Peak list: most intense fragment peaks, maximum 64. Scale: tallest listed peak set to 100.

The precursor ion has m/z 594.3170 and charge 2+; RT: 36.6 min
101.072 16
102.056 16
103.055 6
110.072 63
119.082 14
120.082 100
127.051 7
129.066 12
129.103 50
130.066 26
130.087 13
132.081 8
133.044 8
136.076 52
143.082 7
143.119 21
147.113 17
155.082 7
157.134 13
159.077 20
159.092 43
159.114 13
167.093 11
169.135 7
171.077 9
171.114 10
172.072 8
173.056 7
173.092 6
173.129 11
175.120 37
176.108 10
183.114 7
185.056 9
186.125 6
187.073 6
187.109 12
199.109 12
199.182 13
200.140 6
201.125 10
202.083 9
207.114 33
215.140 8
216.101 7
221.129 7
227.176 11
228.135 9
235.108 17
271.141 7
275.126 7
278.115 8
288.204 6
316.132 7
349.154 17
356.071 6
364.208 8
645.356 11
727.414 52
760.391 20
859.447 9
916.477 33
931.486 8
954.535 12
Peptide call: TGLGVDEVLER [0.90]
Monoisotopic mass: 1186.6194 Da
Measured neutral mass: 1186.619 Da
Order not shown by the fragments: T1-G2, E7-E10
Peak identities:
y1	175.12
y5	645.36
y6	760.39
y7	859.45
y8	916.48
b2	159.08
imm(E)	102.06

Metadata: Protein digestion was performed with trypsin. Acquisition: HCD on Q Exactive HF.